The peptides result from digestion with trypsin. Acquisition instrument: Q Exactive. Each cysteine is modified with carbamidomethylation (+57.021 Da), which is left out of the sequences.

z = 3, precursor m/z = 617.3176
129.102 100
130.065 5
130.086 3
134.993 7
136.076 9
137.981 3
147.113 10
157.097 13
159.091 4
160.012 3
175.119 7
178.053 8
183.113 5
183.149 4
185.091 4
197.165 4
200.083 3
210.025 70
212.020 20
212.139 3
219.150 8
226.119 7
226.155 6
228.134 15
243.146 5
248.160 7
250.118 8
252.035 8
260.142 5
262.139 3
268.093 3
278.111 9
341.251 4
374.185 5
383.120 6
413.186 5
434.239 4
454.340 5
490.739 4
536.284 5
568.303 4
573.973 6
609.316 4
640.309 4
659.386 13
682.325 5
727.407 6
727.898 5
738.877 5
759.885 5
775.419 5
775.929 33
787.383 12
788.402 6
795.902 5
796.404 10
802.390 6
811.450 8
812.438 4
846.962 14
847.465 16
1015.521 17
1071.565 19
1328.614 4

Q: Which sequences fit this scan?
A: MKNYNKPWEPKWTK
Match probability: 99%
Lower-ranked matches: -

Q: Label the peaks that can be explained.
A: 129.102 [y1-H2O]; 130.086 [y1-NH3]; 136.076 [Y immonium]; 147.113 [y1]; 159.091 [W immonium]; 248.160 [y2]; 260.142 [b2]; 374.185 [b3]; 434.239 [y3]; 536.284 [y8++]; 659.386 [y5]; 738.877 [y11++]; 795.902 [y12++]; 1071.565 [y8]

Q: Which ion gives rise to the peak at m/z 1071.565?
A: Ion: y8. m/z: 1071.565. Corresponds to the last 8 residues (PWEPKWTK), charge 1+.

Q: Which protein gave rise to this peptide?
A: ATP synthase F(0) complex subunit 8 (MT-ATP8, P03928, Homo sapiens), residues 44 to 57.

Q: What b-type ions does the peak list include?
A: b2 and b3.

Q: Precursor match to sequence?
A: Referenced to the computed m/z of 617.3188, the error is -1.9 ppm.